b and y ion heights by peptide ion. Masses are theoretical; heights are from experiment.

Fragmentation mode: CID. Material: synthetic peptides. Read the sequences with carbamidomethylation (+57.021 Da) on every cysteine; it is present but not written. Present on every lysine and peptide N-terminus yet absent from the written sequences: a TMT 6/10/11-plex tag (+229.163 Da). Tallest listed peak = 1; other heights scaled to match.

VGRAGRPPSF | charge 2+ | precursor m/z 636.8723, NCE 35
253.1183 : 0.04 "y2+"
302.1661 : 0.01 "y5++"
329.2386 : 0.11 "b1+"
330.6768 : 0.03 "y6++"
335.7135 : 0.01 "b5++"
350.1711 : 0.11 "y3+"
366.1954 : 0.03 "y7++"
386.2601 : 0.07 "b2+"
413.7641 : 0.22 "b6++"
444.2459 : 0.04 "y8++"
447.2238 : 0.94 "y4+"
462.2905 : 0.04 "b7++"
472.7567 : 0.31 "y9++"
510.8168 : 0.10 "b8++"
542.3612 : 0.21 "b3+"
554.3329 : 1.00 "b9++"
603.3250 : 0.14 "y5+"
613.3983 : 0.19 "b4+"
660.3464 : 0.08 "y6+"
670.4198 : 0.06 "b5+"
731.3835 : 0.24 "y7+"
826.5209 : 0.43 "b6+"
944.5061 : 0.07 "y9+"
1107.6584 : 0.03 "b9+"

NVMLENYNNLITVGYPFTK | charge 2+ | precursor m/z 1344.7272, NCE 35
376.2757 : 0.02 "y1+"
443.2816 : 0.06 "b2+"
477.3234 : 0.09 "y2+"
574.3220 : 0.13 "b3+"
624.3918 : 0.01 "y3+"
687.4061 : 0.10 "b4+"
721.4446 : 0.73 "y4+"
816.4487 : 0.21 "b5+"
884.5079 : 0.12 "y5+"
930.4916 : 0.12 "b6+"
941.5294 : 1.00 "y6+"
1040.5978 : 0.25 "y7+"
1093.5549 : 0.13 "b7+"
1123.5901 : 0.03 "y17++"
1141.6455 : 0.60 "y8+"
1207.5979 : 0.11 "b8+"
1254.7295 : 0.20 "y9+"
1321.6407 : 0.12 "b9+"
1367.8136 : 0.06 "y10+"
1434.7249 : 0.33 "b10+"
1481.8566 : 0.05 "y11+"
1547.8090 : 0.44 "b11+"
1595.8994 : 0.08 "y12+"
1648.8566 : 0.12 "b12+"
1747.9250 : 0.09 "b13+"
1758.9628 : 0.04 "y13+"
1804.9465 : 0.05 "b14+"
1873.0057 : 0.06 "y14+"
1968.0098 : 0.13 "b15+"

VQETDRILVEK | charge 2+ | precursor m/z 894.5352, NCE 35
329.2386 : 0.33 "b1+"
376.2757 : 0.62 "y1+"
457.2972 : 0.10 "b2+"
493.8316 : 0.38 "y6++"
505.3183 : 0.28 "y2+"
536.3034 : 0.03 "b7++"
551.3451 : 0.03 "y7++"
586.3398 : 0.17 "b3+"
592.8455 : 0.08 "b8++"
601.8690 : 0.31 "y8++"
604.3867 : 0.21 "y3+"
642.3797 : 0.06 "b9++"
666.3903 : 0.08 "y9++"
687.3875 : 0.08 "b4+"
706.9009 : 0.43 "b10++"
717.4708 : 0.25 "y4+"
730.4196 : 0.60 "y10++"
802.4144 : 1.00 "b5+"
830.5549 : 0.53 "y5+"
958.5155 : 0.10 "b6+"
986.6560 : 0.72 "y6+"
1071.5996 : 0.06 "b7+"
1101.6830 : 0.04 "y7+"
1184.6836 : 0.08 "b8+"
1202.7306 : 0.14 "y8+"
1283.7521 : 0.14 "b9+"
1331.7732 : 0.04 "y9+"
1412.7947 : 0.18 "b10+"
1459.8318 : 0.03 "y10+"